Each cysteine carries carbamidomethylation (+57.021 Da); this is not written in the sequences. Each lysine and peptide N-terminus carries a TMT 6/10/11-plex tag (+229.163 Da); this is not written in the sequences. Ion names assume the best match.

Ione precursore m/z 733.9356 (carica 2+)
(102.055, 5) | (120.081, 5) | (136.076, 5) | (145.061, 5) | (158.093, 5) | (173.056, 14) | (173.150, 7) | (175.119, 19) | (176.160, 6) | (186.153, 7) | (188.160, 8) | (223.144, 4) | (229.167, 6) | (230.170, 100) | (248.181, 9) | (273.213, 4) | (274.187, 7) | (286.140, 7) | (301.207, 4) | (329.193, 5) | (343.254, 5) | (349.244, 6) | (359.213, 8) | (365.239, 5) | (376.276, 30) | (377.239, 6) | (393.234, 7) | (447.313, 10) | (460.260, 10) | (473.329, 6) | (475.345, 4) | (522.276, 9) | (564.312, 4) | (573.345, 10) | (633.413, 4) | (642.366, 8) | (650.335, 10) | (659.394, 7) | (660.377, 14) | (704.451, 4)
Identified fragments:
y1: 376.276
y2: 475.345
y4: 633.413
y5: 704.451
b1: 393.234
b2: 522.276
b3: 650.335
a1: 365.239
imm E: 102.055
imm Y: 136.076
whole tag: 230.170
Leading candidate: YEQIASAVK
Match probability: 0.99
Modified residues: only the fixed ones
Chemical formula: C61[13C]8H113N13[15N]2O19
Share of listed intensity explained: 46%
Bonds covered: 7 of 8
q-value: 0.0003
From protein: RRM domain-containing protein (EMIHUDRAFT_449346, R1DH65)
Taxon: Emiliania huxleyi
Precursor neutral mass: 1465.857 Da
Order taken from the database: S6-A7

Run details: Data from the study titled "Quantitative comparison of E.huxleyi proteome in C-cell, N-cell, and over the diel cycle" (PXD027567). Sample species: Emiliania huxleyi. The peptides result from digestion with trypsin. Which instrument and fragmentation? Q Exactive HF and HCD.